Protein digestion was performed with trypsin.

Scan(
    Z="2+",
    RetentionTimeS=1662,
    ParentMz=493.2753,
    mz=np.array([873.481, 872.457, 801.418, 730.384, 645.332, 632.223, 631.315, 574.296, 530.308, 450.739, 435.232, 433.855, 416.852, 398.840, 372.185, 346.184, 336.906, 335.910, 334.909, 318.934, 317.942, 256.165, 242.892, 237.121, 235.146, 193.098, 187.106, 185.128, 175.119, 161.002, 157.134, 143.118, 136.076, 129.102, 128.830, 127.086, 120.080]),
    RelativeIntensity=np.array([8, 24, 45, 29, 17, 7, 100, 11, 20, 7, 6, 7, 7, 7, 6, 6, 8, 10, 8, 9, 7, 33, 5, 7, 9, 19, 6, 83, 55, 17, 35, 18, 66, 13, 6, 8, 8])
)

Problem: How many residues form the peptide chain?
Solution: Length: 10 residues.

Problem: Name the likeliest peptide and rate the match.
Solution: IAAVGGQVDR (99%)

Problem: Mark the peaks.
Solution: a(2) (157.134) | y(1) (175.119) | b(2) (185.128) | b(3) (256.165) | y(3)-NH3 (372.185) | y(5) (574.296) | y(6) (631.315) | y(7) (730.384) | y(8) (801.418) | y(9) (872.457)

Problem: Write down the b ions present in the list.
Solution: b2 and b3.

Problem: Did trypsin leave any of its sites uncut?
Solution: No.